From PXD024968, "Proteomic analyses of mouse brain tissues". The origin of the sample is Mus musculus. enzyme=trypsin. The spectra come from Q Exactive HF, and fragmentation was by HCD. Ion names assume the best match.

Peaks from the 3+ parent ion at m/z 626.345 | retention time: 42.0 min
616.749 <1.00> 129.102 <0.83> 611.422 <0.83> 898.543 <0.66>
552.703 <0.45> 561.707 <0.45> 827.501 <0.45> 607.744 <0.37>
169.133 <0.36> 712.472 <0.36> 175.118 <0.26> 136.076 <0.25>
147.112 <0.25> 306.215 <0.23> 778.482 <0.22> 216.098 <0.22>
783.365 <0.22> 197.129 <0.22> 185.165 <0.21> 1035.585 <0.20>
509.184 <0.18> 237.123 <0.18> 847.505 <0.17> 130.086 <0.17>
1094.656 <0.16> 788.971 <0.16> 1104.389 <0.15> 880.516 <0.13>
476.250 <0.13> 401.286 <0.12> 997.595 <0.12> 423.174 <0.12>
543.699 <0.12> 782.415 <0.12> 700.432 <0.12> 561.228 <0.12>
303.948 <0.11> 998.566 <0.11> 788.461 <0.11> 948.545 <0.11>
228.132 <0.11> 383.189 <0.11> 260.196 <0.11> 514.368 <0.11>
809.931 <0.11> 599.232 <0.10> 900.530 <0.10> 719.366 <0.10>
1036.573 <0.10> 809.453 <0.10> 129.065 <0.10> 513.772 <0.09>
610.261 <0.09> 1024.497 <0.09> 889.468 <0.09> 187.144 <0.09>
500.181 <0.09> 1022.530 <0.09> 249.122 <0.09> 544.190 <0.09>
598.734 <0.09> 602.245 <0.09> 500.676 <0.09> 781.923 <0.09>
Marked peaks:
  175.118 y1
  401.286 y3
  514.368 y4
  611.422 y5
  306.215 y5++
  712.472 y6
  827.501 y7
  898.543 y8
  997.595 y9
  1094.656 y10
  783.365 b6
  880.516 y8-H2O
  719.366 b6-CH4SO
  383.189 b6-H2O++
  136.076 imm. Y
Peptide matches:
- M[Oxidation]KDKYTPVADTPILIR (99%)
Formula: C84H141N21O25S | Explained intensity: 31% | Backbone bonds with an ion: 9 of 15 | Protein's organism: Mus musculus